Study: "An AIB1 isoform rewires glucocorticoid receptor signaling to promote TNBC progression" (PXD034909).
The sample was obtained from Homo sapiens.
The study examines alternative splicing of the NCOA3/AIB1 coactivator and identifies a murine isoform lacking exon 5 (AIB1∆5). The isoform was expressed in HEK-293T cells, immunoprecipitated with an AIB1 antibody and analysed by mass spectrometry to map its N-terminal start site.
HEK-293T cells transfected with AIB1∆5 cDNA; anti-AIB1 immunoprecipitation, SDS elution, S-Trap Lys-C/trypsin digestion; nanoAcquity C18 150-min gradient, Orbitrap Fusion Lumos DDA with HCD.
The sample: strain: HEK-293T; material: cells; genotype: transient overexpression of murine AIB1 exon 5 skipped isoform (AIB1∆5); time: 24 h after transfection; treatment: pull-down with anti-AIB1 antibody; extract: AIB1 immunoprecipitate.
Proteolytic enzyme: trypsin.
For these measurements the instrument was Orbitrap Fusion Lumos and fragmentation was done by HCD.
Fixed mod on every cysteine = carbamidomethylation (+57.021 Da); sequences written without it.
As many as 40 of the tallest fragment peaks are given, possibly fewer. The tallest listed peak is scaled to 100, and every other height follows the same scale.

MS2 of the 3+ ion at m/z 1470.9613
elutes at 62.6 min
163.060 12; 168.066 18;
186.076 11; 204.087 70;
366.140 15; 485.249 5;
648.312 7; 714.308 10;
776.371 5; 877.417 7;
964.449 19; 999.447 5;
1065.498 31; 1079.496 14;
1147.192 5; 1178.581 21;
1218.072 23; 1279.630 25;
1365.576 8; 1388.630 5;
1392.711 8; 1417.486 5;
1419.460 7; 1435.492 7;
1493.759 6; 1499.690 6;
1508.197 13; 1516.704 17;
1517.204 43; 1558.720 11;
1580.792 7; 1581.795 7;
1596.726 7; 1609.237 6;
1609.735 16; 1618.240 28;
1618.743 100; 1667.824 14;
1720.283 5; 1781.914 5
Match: TPQNSADCTYN[Glycan:HexNAc2Hex6]LSSTLTLTSTQYNSHK
Assignment confidence: 90%
Modified residues: an N-glycan of composition HexNAc2Hex6 on N11; Molecular formula: C178H284N38O89S; Monoisotopic mass: 4409.8586 Da; Error: +0.8 ppm; Intensity explained: 76%; Cleavages seen: 13 of 26; Order not fixed by the main ion series: T1-D7, C8-L12, N24-K27
Annotation: 485.249: y4; 648.312: y5; 776.371: y6; 877.417: y7; 964.449: y8; 1065.498: y9; 1178.581: y10; 1279.630: y11; 1392.711: y12; 1493.759: y13; 1580.792: y14; 1667.824: y15; 714.308: b7; 1365.576: b12; 168.066: HexNAc-2H2O oxonium; 186.076: HexNAc-H2O oxonium; 204.087: HexNAc oxonium; 366.140: HexHexNAc oxonium; 1516.704: Y0++; 1618.240: Y1++; 1517.204: Y0++ isotope; 1581.795: y14 isotope; 1618.743: Y1++ isotope